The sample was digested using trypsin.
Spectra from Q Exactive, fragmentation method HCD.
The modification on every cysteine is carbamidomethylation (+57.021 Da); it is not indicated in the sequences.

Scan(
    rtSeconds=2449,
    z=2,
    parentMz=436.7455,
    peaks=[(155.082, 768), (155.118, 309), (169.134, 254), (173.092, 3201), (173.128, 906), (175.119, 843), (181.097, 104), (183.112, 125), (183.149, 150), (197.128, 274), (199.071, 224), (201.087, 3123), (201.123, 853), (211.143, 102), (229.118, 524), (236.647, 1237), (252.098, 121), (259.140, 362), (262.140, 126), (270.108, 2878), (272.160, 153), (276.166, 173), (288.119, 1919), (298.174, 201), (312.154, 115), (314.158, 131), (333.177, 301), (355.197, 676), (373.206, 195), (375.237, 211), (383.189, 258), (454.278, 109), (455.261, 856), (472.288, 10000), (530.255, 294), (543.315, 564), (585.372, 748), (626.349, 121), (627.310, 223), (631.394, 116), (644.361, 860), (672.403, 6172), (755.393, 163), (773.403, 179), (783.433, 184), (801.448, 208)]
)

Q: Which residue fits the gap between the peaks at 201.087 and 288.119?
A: The spacing comes out at 87.032. That corresponds to serine (S), residue mass 87.032.

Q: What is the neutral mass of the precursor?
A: With 1.00728 as the proton mass, (m/z − 1.00728) × 2 = 871.476 Da.

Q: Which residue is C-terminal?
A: Arginine [R].

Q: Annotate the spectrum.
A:
175.119 y1
276.166 y2
375.237 y3
472.288 y4
236.647 y4^2
585.372 y5
672.403 y6
801.448 y7
201.087 b2
288.119 b3
259.140 y2-NH3
454.278 y4-H2O
455.261 y4-NH3
783.433 y7-H2O
270.108 b3-H2O
383.189 b4-H2O
173.092 a2
169.134 int. PV-CO
173.128 int. SI-CO
183.112 int. SI-H2O
183.149 int. IP-CO
197.128 int. PV
201.123 int. SI
211.143 int. IP
298.174 int. SIP

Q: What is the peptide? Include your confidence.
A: AESIPVTR (0.99)